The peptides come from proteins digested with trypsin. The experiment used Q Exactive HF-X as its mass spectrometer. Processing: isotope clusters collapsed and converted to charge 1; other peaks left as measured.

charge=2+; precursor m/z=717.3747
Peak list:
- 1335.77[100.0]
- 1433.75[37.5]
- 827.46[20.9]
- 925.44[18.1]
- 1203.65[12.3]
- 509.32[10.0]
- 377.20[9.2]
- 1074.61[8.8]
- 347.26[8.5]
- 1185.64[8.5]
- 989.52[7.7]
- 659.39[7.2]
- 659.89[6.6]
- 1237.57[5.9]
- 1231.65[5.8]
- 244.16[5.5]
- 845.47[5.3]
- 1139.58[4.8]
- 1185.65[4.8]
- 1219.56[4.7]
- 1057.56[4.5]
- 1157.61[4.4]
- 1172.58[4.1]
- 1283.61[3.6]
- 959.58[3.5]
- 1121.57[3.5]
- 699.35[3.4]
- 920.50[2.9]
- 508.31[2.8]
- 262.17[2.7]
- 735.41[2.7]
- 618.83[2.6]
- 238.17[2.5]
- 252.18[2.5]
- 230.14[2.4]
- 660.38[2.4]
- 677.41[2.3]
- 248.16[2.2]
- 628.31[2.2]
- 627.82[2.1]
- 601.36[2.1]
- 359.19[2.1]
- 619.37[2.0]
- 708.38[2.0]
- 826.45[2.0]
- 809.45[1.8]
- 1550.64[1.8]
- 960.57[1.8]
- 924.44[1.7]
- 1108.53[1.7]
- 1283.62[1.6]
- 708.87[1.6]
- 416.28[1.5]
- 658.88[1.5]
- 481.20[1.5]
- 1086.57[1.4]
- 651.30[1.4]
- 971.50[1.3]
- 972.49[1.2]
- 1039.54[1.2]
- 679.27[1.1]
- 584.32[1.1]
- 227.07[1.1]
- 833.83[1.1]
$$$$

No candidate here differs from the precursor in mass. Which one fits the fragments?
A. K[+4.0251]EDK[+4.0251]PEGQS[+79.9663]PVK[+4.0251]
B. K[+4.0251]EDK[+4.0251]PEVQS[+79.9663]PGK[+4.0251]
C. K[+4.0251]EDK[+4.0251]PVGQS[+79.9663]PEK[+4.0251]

Result: A, K[+4.0251]EDK[+4.0251]PEGQS[+79.9663]PVK[+4.0251]. The b and y ions that match come to 12 for A, 10 for B and 8 for C.

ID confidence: 99%
What each peak is: b2-H2O at 244.16; b2 at 262.17; y3 at 347.26; b3-H2O at 359.19; b3 at 377.20; y4-H3PO4 at 416.28; b4 at 509.32; y6-H3PO4 at 601.36; y11++ at 651.30; y6 at 699.35; parent-H2O++ at 708.38; parent-NH3++ at 708.87; b6 at 735.41; y8-H3PO4 at 827.46; b8 at 920.50; y8 at 925.44; y9-H3PO4 at 959.58; b9-H3PO4 at 989.52; y9-H2O at 1039.54; y9 at 1057.56; y10-H3PO4 at 1074.61; b10-H3PO4 at 1086.57; y10 at 1172.58; b11-H3PO4 at 1185.64; y11-H3PO4 at 1203.65; b11 at 1283.61; parent at 1433.75